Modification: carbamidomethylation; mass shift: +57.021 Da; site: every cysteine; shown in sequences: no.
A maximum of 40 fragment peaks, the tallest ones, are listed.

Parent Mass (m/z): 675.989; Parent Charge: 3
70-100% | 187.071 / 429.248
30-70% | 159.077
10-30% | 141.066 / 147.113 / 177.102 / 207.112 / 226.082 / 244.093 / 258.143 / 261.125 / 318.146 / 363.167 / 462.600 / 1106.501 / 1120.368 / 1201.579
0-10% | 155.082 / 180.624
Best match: GEGFTSFVSEGDRVEPGQK
Est. probability: 90%
Mods: none
Chemical formula: C87H132N24O32
Calculated monoisotopic mass: 2024.9439 Da
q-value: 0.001
Source protein: PTS system glucose-specific EIICBA component (ptsG, P20166)
Taxon: Bacillus subtilis
Fragment annotation:
147.113,y1+
155.082,int. PG
159.077,a2+
187.071,b2+
226.082,b3-H2O+
244.093,b3+
258.143,y2-NH3+
429.248,y4+
1201.579,y11+

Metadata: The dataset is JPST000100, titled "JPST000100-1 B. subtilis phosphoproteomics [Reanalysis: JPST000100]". This one is from Bacillus subtilis. The sample: extract: phosphopeptide enrichment. Digestion of the proteins employed trypsin. Spectrometer: TripleTOF 5600.